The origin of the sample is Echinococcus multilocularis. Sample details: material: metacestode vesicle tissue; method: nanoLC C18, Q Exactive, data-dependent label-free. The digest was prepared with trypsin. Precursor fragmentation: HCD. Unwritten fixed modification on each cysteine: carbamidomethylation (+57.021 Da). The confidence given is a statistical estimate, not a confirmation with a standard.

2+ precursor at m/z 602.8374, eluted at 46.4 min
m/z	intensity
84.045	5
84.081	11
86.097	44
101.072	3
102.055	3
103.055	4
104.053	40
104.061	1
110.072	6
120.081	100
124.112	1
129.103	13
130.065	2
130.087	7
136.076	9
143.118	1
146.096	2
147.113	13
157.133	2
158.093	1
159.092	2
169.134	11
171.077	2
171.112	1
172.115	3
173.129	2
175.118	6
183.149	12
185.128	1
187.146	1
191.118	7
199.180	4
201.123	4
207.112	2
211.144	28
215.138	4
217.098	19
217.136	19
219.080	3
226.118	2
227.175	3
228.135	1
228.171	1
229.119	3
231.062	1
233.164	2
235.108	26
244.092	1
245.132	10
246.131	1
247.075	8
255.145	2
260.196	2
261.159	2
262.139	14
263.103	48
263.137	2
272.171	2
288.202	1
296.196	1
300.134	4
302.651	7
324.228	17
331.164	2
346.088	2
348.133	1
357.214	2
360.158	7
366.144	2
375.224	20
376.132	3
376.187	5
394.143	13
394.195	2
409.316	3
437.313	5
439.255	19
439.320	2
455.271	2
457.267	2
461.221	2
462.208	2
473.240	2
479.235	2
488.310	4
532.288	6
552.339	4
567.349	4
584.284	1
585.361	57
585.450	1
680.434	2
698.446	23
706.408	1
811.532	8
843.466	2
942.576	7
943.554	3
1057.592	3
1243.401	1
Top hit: FDMLLPLLDK
Conf.: almost certain
PTMs: none
Calculated mass: 1203.6573 Da
Mass error: +2.4 ppm
Share of listed intensity explained: 77%
Species: Echinococcus multilocularis
Residues whose order the peaks leave open: none
Peaks accounted for: imm K-NH3 (84.081); imm L/I (86.097); imm M (104.053); imm F (120.081); y1-H2O (129.103); y1-NH3 (130.087); y1 (147.113); int LP-CO (183.149); int LL-CO (199.180); int LD-CO (201.123); int LP (211.144); int ML-CO (217.136); int DM-CO (219.080); int LL (227.175); int LD (229.119); a2 (235.108); int ML (245.132); int DM (247.075); y2 (262.139); b2 (263.103); int LLP (324.228); y3-H2O (357.214); int DML (360.158); a3 (366.144); y3 (375.224); b3-H2O (376.132); b3 (394.143); int LLPL (437.313); int PLLD (439.255); int MLLP (455.271); int DMLL (473.240); y4 (488.310); y5-H2O (567.349); y5 (585.361); y6-H2O (680.434); y6 (698.446); y7 (811.532); y8 (942.576); y9 (1057.592)